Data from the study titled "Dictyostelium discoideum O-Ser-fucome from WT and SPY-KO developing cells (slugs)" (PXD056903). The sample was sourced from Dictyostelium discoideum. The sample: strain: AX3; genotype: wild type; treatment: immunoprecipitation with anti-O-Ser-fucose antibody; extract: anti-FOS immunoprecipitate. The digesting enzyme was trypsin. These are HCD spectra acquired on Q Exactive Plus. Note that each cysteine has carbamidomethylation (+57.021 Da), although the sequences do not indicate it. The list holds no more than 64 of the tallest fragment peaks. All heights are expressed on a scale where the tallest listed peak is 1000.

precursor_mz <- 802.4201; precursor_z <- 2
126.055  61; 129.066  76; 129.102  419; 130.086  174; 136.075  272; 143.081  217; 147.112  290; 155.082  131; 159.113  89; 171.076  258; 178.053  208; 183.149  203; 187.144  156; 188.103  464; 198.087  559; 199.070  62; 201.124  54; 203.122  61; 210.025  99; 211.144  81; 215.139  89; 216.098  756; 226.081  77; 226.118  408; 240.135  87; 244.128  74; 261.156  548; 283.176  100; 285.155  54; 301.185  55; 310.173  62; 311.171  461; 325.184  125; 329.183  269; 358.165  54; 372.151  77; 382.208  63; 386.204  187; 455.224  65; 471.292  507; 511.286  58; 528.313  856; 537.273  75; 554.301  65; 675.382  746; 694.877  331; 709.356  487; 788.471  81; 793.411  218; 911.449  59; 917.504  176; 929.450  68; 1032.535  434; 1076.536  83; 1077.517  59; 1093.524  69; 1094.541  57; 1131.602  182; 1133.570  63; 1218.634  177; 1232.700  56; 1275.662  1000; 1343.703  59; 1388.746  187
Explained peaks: y1 +K at 147.112, y2 +N at 261.156, y4 +PI at 471.292, y5 +G at 528.313, y6 +F at 675.382, y7 +I at 788.471, y8 +E at 917.504, y9 +D at 1032.535, y10 +V at 1131.602, y11 +S at 1218.634, y12 +G at 1275.662, y13 +I at 1388.746, y13^2 at 694.877, b2 +NT at 216.098, b3 +I at 329.183, b4 +G at 386.204, b9 at 929.450, b10 +F at 1076.536, b13 +GPI at 1343.703, y1-18 at 129.102, y1-17 at 130.086, y2-17 at 244.128, y5-17 at 511.286, b2-18 at 198.087, b2-17 at 199.070, b3-18 at 311.171, b5-18 at 455.224, b6-18 at 554.301, b9-18 at 911.449, a2 at 188.103, a3 at 301.185, p-18^2 at 793.411, internal-GP at 155.082, internal-PI-28 at 183.149, internal-TI-28 at 187.144, internal-PI at 211.144, internal-TI at 215.139, internal-GPIN at 382.208
ID: NTIGSVDEIFGPINK
Match probability: 0.99
PTMs: none
Molecular formula: C71H114N18O24
Precursor mass error: +0.2 ppm
Matched intensity: 76%
Backbone bonds with an ion: 12 of 14
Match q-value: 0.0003
Organism: Dictyostelium discoideum
Neutral mass: 1602.826 Da
Order taken from the database: N1-T2, P12-I13